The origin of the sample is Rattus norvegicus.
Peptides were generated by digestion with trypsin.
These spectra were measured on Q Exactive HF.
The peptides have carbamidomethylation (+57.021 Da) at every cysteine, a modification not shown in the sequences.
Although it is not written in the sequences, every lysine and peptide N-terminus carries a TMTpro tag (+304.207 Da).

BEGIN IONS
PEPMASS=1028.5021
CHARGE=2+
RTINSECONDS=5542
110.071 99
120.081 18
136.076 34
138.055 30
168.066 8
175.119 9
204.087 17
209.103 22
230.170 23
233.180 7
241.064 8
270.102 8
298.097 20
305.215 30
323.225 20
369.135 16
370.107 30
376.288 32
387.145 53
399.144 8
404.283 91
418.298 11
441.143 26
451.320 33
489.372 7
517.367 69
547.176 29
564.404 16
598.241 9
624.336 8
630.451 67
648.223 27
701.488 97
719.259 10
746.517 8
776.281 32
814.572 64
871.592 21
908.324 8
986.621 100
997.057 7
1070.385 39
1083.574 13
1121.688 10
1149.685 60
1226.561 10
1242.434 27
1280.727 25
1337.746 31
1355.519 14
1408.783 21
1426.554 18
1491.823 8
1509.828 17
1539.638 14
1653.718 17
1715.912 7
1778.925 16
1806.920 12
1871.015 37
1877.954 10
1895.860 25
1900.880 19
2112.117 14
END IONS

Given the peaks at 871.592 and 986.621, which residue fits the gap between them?
The difference is 115.029, which corresponds to aspartate (D), residue mass 115.027.

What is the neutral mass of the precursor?
2054.990 Da, which is the difference m/z − 1.00728 multiplied by 2.

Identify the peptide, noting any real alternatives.
VILALGDYMGATCHAC
Posterior probability: 0.99

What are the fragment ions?
* 387.145 = y3
* 547.176 = y4
* 648.223 = y5
* 719.259 = y6
* 776.281 = y7
* 1070.385 = y9
* 1242.434 = y11
* 1355.519 = y12
* 1426.554 = y13
* 1539.638 = y14
* 404.283 = b1
* 517.367 = b2
* 630.451 = b3
* 701.488 = b4
* 814.572 = b5
* 871.592 = b6
* 986.621 = b7
* 1149.685 = b8
* 1280.727 = b9
* 1337.746 = b10
* 1408.783 = b11
* 1509.828 = b12
* 1806.920 = b14
* 1877.954 = b15
* 369.135 = y3-18
* 1491.823 = b12-18
* 376.288 = a1
* 489.372 = a2
* 1121.688 = a8
* 1778.925 = a14
* 209.103 = HA internal
* 270.102 = CH-28 internal
* 298.097 = CH internal
* 399.144 = TCH internal
* 110.071 = H immonium
* 136.076 = Y immonium
* 305.215 = whole tag

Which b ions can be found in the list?
b1, b2, b3, b4, b5, b6, b7, b8, b9, b10, b11, b12, b14 and b15.

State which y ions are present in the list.
y3, y4, y5, y6, y7, y9, y11, y12, y13 and y14.

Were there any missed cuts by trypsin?
No site was missed.